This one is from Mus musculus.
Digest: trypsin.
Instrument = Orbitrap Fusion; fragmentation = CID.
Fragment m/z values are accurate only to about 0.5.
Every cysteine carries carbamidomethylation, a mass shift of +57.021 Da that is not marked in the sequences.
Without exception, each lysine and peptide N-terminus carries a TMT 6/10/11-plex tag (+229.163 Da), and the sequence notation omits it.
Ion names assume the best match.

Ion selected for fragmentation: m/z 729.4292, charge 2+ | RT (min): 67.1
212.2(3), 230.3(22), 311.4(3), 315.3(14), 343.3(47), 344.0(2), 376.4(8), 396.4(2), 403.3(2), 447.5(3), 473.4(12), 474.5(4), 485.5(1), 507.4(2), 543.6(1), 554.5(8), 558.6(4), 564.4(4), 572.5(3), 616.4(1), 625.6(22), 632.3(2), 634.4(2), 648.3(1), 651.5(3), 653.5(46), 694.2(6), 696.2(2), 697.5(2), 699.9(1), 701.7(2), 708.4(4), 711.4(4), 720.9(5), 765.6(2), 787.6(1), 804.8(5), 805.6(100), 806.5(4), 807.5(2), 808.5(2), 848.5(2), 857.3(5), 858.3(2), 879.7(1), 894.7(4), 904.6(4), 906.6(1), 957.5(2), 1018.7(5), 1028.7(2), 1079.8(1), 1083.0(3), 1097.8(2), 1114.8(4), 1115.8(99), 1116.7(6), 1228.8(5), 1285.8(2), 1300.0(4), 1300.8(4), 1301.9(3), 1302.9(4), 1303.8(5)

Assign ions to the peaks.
{"376.4": "y(1)", "507.4": "y(2)", "564.4": "y(3)", "651.5": "y(4)", "708.4": "y(5)", "805.6": "y(6)", "403.3": "y(6)²⁺", "904.6": "y(7)", "1018.7": "y(8)", "1115.8": "y(9)", "558.6": "y(9)²⁺", "343.3": "b(1)", "554.5": "b(3)", "653.5": "b(4)", "894.7": "b(7)", "787.6": "y(6)-H2O", "315.3": "a(1)", "625.6": "a(4)", "806.5": "y(6)+i", "1116.7": "y(9)+i"}

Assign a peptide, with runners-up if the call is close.
LPNVPGSGMK [0.99]

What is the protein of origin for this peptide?
Cardiomyopathy-associated protein 5 (Cmya5, Q70KF4), residues 1405 to 1414.

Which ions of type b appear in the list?
b1, b3, b4 and b7.

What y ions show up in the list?
y1, y2, y3, y4, y5, y6, y7, y8 and y9.

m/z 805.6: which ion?
m/z 805.6 is y(6): the last 6 residues (PGSGMK), charge 1+.